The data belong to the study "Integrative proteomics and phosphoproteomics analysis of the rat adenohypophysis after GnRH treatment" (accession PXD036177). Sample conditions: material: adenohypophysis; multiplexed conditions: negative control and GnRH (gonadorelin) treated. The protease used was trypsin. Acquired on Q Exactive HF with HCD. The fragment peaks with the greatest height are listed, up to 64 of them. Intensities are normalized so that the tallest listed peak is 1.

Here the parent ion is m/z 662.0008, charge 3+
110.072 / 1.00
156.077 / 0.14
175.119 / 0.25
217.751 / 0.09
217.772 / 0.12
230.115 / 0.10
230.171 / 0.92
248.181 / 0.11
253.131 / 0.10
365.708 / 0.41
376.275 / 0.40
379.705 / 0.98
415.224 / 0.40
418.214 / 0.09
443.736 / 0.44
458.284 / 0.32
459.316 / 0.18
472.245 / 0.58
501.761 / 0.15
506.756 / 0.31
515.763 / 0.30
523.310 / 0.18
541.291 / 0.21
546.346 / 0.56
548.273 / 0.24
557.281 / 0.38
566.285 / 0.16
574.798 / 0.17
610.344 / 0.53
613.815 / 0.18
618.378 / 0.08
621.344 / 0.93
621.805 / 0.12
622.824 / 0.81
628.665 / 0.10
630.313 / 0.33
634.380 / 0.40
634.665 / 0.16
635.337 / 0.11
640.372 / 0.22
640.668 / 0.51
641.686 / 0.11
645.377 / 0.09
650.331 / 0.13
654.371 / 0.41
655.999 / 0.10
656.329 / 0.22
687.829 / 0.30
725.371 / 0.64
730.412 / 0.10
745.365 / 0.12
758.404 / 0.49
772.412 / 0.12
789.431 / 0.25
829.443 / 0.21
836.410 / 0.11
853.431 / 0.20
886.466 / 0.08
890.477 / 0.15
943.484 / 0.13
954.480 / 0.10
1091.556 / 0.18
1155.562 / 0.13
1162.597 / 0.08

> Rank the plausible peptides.
[TMT6plex]-VEYHAGGSTQN[Deamidated]SM[Oxidation]K[TMT6plex], probability 0.99

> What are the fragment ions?
110.072 (immonium H), 230.115 (internal TQ), 230.171 (cleaved tag), 376.275 (y1), 379.705 (b4²⁺), 415.224 (b5²⁺), 418.214 (y5-H2O²⁺), 443.736 (b6²⁺), 458.284 (b2), 459.316 (y2-CH4SO), 472.245 (b7²⁺), 506.756 (b8-H2O²⁺), 515.763 (b8²⁺), 523.310 (y2), 546.346 (y3-CH4SO), 557.281 (b9-H2O²⁺), 566.285 (b9²⁺), 610.344 (y3), 621.344 (b3), 621.805 (b10-NH3²⁺), 630.313 (b10²⁺), 640.668 (p-CH4SO³⁺), 655.999 (p-H2O³⁺), 656.329 (p-NH3³⁺), 687.829 (b11²⁺), 725.371 (y4), 730.412 (a4), 758.404 (b4), 789.431 (y5-CH4SO), 829.443 (b5), 836.410 (y5-NH3), 853.431 (y5), 886.466 (b6), 890.477 (y6-CH4SO), 943.484 (b7), 954.480 (y6), 1091.556 (y9-CH4SO), 1155.562 (y9), 1162.597 (y10-CH4SO)